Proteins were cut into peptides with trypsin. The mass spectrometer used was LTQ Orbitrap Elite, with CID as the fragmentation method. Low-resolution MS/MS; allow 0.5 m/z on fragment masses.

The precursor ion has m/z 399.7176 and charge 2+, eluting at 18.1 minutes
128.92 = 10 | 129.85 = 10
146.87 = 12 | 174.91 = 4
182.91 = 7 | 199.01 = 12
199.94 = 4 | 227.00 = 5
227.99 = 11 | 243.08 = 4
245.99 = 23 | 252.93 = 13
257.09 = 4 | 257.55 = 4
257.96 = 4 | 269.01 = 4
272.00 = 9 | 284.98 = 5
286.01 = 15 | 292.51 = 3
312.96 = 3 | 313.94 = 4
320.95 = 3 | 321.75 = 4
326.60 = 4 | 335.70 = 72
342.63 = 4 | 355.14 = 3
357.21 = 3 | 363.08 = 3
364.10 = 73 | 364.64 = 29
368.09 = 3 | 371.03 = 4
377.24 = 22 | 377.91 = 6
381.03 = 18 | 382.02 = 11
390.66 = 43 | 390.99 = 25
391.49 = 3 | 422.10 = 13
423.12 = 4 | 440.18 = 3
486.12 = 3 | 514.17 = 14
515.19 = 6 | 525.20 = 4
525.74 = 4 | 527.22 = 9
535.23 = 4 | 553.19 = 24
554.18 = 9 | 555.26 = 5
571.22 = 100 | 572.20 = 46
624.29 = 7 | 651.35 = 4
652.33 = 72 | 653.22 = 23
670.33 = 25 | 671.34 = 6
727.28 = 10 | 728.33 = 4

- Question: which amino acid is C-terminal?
  Lysine (K)

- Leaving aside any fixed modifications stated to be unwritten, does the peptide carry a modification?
  No, none.

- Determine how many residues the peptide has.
  Peptide length = 8 residues.

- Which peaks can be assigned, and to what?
  b2 = 128.92, y1 = 146.87, b3 = 227.99, y2 = 245.99, a4 = 257.09, y4(2+) = 257.55, b4 = 284.98, y5(2+) = 286.01, y6(2+) = 335.70, y7(2+) = 364.10, y3 = 377.24, precursor-18(2+) = 390.66, b5 = 422.10, b5 M+1 = 423.12, y4 = 514.17, a6 = 525.20, b6-18 = 535.23, b6 = 553.19, y5 = 571.22, y5 M+1 = 572.20, b7 = 652.33, y6 = 670.33, y6 M+1 = 671.34, y7 = 727.28, y7 M+1 = 728.33

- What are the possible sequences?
  1) AGVGHMVK (very high, 99%)

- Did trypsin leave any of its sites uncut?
  No missed cleavages.

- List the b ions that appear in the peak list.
  b2, b3, b4, b5, b6 and b7.

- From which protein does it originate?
  Probable nicotinate-nucleotide pyrophosphorylase [carboxylating] (A4U53_01115, A0A179BUU1, Rhizobium leguminosarum), residues 189 to 196 (shared; other genes: 15).